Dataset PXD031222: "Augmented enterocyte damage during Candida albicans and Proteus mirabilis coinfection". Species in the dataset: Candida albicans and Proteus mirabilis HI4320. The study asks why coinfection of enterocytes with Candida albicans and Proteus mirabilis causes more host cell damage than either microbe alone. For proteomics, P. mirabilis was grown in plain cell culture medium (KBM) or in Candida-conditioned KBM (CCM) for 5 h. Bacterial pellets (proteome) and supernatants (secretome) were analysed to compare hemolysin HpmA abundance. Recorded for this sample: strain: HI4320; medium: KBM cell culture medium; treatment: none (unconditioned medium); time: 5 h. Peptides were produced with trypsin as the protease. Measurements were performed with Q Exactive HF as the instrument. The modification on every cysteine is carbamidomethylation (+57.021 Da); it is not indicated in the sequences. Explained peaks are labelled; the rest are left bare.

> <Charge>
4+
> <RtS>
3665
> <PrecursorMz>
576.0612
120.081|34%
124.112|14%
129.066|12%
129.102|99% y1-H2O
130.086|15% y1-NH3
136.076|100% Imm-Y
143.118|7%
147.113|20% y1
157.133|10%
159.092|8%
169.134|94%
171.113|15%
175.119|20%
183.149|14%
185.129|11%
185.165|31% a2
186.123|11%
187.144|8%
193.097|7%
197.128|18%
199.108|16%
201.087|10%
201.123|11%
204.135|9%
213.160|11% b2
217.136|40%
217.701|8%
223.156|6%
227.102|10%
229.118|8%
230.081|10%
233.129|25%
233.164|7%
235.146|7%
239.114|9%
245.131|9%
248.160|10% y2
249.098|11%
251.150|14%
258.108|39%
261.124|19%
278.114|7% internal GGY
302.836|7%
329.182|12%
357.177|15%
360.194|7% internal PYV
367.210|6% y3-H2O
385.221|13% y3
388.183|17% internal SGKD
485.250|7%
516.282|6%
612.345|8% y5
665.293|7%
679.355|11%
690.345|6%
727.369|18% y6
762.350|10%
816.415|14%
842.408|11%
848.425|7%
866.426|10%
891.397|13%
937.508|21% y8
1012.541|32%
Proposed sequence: LVKPYVGGYSGKDPLDNLHTK - 90%
Chemical formula: C105H165N27O31
Explained intensity: 35%
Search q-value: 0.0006
Organism: Proteus mirabilis
Order taken from the database: L1-V2, K3-D13, P14-L15, N17-L18